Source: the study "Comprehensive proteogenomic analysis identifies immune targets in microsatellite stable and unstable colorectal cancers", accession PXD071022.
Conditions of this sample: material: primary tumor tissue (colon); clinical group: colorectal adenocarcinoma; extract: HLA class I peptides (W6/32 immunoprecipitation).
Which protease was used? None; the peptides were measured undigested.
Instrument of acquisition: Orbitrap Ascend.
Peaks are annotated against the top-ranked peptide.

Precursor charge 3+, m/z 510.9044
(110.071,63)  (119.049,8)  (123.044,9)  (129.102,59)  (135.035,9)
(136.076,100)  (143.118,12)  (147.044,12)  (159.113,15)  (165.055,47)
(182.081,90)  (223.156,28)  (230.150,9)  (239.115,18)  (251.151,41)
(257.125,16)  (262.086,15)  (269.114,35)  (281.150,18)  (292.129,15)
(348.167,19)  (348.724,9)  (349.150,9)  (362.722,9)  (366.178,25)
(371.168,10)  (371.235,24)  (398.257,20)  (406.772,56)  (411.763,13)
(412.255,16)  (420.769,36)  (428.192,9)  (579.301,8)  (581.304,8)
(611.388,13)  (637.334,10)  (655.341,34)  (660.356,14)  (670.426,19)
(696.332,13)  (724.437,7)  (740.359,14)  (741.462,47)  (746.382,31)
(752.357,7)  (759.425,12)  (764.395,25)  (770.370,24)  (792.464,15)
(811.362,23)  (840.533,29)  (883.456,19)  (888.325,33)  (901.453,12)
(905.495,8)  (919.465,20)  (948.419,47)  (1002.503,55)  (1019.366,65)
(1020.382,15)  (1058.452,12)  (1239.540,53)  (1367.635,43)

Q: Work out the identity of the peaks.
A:
182.081,y1+ +Y
269.114,y2+ +S
581.304,y5+ +GRV
696.332,y6+ +D
811.362,y7+ +D
948.419,y8+ +H
1239.540,y10+ +YQ
1367.635,y11+ +K
110.071,immonium H
136.076,immonium Y

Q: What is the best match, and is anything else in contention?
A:
#1 YKYQHDDGRVSY	secure
Likely co-fragmented peptide: HLDPSLTHT (2+), giving b2+ 251.151, y2+ 257.125, b3+ 366.178, y6+ 655.341, b7+ 764.395, y7+ 770.370, y8+ 883.456, b8+ 901.453